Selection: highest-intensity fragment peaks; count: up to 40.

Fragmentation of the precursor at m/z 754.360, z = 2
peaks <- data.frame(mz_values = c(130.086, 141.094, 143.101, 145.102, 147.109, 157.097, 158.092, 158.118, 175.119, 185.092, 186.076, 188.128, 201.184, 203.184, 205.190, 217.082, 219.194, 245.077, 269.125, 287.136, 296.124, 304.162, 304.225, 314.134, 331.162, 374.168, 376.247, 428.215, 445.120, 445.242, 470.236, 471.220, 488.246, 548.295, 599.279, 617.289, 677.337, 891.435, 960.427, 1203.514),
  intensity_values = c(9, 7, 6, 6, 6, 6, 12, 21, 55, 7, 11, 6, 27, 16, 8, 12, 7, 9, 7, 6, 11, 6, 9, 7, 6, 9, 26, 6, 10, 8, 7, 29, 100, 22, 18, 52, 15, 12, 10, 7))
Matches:
#1 [+304.2054]-AGDEVDEPSER | secure, 99%
Elemental formula: C54[13C]7H98N17[15N]O26
Calculated monoisotopic mass: 1506.7105 Da
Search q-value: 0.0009
Protein match: Zinc finger protein 512 (Zfp512, A0A8I6A0X6)
Neutral mass: 1506.705 Da
Order taken from the database: G2-D3, V5-D6, P8-S9
Annotation: [(157.097, "internal PS-CO"), (158.092, "y1-NH3"), (175.119, "y1"), (185.092, "internal PS"), (217.082, "internal SE"), (245.077, "internal DE"), (287.136, "y2-NH3"), (296.124, "internal EPS-H2O"), (304.162, "y2"), (314.134, "internal EPS"), (374.168, "y3-NH3"), (376.247, "b1"), (470.236, "y4-H2O"), (471.220, "y4-NH3"), (488.246, "y4"), (548.295, "b3"), (599.279, "y5-H2O"), (617.289, "y5"), (677.337, "b4"), (891.435, "b6"), (960.427, "y8")]

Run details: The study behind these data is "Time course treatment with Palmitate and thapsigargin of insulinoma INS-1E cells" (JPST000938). The sample was taken from Rattus rattus. Sample conditions: material: INS-1E insulinoma cells; strain: INS-1E. Proteins were subjected to digestion with trypsin. The instrument was LTQ Orbitrap Velos, and the fragmentation method was HCD.